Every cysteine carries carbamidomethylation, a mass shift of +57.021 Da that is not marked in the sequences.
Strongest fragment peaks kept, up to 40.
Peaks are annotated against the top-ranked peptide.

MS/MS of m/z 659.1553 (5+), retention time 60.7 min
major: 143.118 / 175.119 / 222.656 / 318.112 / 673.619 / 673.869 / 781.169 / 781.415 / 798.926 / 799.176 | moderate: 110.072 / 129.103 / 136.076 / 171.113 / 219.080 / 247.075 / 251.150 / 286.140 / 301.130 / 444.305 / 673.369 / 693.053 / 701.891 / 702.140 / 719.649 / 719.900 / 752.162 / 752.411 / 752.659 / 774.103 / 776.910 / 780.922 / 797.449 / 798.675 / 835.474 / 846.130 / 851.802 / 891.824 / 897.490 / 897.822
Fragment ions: 175.119 -> y1 +R, 444.305 -> y3 +LR, 222.656 -> y3(2+), 693.053 -> y16(3+), 797.449 -> y19(3+) +ANK, 851.802 -> y20(3+) +Y, 897.490 -> y21(3+) +H, 171.113 -> b2 +VA, 286.140 -> b3 +D, 835.474 -> y13-17(2+), 143.118 -> a2, 318.112 -> internal-ADM, 110.072 -> imm(H), 136.076 -> imm(Y), 897.822 -> y21(3+) M+1
Shortlist:
* VADMALHYANKYNIMLVRLNSKWDLRR isolated at M+1, probability 90%
From protein: T-complex protein 1 subunit theta (CCT8, P50990); Protein positions: 297-323; Precursor neutral mass: 3290.740 Da (M+1 peak)

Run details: The sample was sourced from Homo sapiens. Proteolysis was carried out with trypsin. The data were collected using HCD fragmentation.